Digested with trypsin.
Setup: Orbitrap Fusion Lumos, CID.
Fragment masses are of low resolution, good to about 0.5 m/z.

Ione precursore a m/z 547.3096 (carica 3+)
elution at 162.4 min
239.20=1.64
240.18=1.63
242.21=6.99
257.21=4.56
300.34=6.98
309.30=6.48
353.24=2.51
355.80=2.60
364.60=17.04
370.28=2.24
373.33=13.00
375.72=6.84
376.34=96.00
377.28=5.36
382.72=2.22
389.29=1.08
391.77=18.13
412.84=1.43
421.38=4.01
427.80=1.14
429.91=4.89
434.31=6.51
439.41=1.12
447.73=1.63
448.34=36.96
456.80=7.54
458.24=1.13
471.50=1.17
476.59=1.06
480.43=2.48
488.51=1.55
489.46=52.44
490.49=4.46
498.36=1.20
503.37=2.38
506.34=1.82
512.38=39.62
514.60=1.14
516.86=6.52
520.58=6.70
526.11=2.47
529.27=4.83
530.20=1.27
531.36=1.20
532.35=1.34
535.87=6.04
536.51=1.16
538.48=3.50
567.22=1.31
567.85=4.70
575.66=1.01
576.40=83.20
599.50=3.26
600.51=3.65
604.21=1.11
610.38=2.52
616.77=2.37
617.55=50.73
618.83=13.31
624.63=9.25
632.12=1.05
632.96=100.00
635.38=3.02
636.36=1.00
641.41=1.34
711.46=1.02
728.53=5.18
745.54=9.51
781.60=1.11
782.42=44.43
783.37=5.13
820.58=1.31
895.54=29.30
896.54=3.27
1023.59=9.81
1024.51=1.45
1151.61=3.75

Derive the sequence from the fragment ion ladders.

The precursor, m/z 547.3096 with charge state 3+, has neutral mass 1638.907 Da.

y fragments, read from the C-terminus, starting with one water and one proton (19.018):
y1 376.34: +357.32 = K(+229.16)
y2 489.46: +113.12 = L/I
y3 617.55: +128.09 = Q
y4 745.54: +127.99 = Q
MH+ - last y ion: 894.37 = a stretch of undetermined residues

Beginning at a proton (1.007), read the b ions from the N-terminus:
b(n) 635.38: +634.37 = a stretch of undetermined residues
b(n) 782.42: +147.04 = possibly F, or M(+15.99)
b(n) 895.54: +113.12 = L/I
b(n) 1023.59: +128.05 = Q
b(n) 1151.61: +128.02 = Q
Gap between the last b ion and the whole peptide (MH+, less water): 470.29 = possibly K(+229.16) + L/I

Result: <gap 634.37><gap 147.04>LQQLK(+229.16), incomplete where a mass is shown. Mass does not tell L from I, so L stands for either.

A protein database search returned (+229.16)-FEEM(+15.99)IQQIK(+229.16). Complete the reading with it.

(+229.16)-FEE weighs 634.317, for the gap of 634.37.
M(+15.99) weighs 147.035, for the gap of 147.04.
Its calculated mass is 1638.906 Da, and the precursor gives 1638.907.

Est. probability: 0.99
Peak labels:
376.34: y1
576.40: b7++
489.46: y2
617.55: y3
782.42: b4
512.38: b6++
448.34: b5++
895.54: b5
391.77: b4++
364.60: y4-H2O++ or y4-NH3++
373.33: y4++
1023.59: b6
745.54: y4
309.30: y3++
728.53: y4-NH3
783.37: b4 isotope
429.91: y5++
490.49: y2 isotope
1151.61: b7
600.51: y3-NH3
896.54: b5 isotope
599.50: y3-H2O
635.38: b3
382.72: b4-H2O++
1024.51: b6 isotope
636.36: b3 isotope